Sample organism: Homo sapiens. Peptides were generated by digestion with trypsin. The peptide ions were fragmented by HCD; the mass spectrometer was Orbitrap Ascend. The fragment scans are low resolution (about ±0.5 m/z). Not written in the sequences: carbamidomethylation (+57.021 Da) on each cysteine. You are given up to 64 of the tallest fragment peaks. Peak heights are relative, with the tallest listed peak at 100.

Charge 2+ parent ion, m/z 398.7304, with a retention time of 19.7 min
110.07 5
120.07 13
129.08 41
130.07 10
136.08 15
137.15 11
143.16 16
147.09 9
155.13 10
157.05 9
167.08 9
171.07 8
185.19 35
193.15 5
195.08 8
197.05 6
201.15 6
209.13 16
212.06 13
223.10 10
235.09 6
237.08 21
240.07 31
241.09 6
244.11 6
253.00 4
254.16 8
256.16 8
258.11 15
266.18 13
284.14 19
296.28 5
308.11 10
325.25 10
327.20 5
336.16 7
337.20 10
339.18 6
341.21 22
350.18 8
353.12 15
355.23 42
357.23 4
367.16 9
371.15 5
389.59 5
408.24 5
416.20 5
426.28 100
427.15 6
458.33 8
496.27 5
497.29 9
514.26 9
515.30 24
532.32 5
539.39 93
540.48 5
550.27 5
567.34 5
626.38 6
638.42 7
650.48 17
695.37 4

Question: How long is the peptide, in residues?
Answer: 7 residues in total.

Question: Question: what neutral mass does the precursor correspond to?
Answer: 795.446 Da, from (m/z − 1.00728) × 2.

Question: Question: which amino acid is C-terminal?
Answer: Residue: arginine (R).

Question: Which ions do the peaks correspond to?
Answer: 167.08 is y1-H2O+ | 185.19 is y1+ | 240.07 is b2-H2O+ | 258.11 is b2+ | 266.18 is y2-H2O+ | 284.14 is y2+ | 337.20 is y3-H2O+ | 353.12 is b3-H2O+ | 355.23 is y3+ | 371.15 is b3+ | 408.24 is y4-H2O+ | 426.28 is y4+ | 427.15 is y4+ iso1 | 496.27 is b5-NH3+ | 539.39 is y5+ | 540.48 is y5+ iso1

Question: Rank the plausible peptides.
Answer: EQLAAVR(+10)
Confidence: confident
Other possibilities: none